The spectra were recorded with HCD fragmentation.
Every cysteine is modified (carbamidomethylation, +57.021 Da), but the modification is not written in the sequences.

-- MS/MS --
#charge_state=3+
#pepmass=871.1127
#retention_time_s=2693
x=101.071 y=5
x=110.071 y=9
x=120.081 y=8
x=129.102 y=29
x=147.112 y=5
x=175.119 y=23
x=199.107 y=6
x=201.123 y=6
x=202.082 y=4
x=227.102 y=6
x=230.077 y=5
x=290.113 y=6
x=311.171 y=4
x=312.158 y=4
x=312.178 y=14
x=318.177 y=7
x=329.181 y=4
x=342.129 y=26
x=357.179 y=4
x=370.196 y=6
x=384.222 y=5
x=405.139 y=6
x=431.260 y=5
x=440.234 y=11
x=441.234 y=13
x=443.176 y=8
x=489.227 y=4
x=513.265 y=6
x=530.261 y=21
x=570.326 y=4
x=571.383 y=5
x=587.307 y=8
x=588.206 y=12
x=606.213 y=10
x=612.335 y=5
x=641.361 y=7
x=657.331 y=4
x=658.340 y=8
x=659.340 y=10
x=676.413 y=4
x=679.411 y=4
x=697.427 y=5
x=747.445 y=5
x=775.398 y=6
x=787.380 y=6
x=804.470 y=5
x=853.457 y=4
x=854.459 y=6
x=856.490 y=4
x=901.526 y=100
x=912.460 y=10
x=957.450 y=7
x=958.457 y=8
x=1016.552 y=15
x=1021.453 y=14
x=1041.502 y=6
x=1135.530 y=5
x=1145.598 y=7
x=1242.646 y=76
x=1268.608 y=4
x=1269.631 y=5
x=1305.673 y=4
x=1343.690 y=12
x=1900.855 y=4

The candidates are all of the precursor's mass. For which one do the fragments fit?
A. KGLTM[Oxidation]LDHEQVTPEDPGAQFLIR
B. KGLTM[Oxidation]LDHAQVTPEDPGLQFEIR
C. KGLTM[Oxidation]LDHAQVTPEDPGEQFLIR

A; KGLTM[Oxidation]LDHEQVTPEDPGAQFLIR. Ion types: b and y; matched: 12 for A, 3 for B and 4 for C.

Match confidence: 0.99
What each peak is: 175.119 is y1 +R, 676.413 is y5, 747.445 is y6 +A, 804.470 is y7 +G, 901.526 is y8 +P, 1016.552 is y9 +D, 1145.598 is y10 +E, 1242.646 is y11 +P, 1343.690 is y12 +T, 775.398 is b7, 912.460 is b8 +H, 1041.502 is b9 +E, 530.261 is b5-NH3, 1305.673 is b12-CH4SO, 199.107 is internal-TP, 201.123 is internal-VT, 227.102 is internal-PE, 311.171 is internal-QVT-H2O, 329.181 is internal-QVT, 342.129 is internal-PED, 357.179 is internal-EQV, 443.176 is internal-TPED, 101.071 is immonium Q, 110.071 is immonium H, 120.081 is immonium F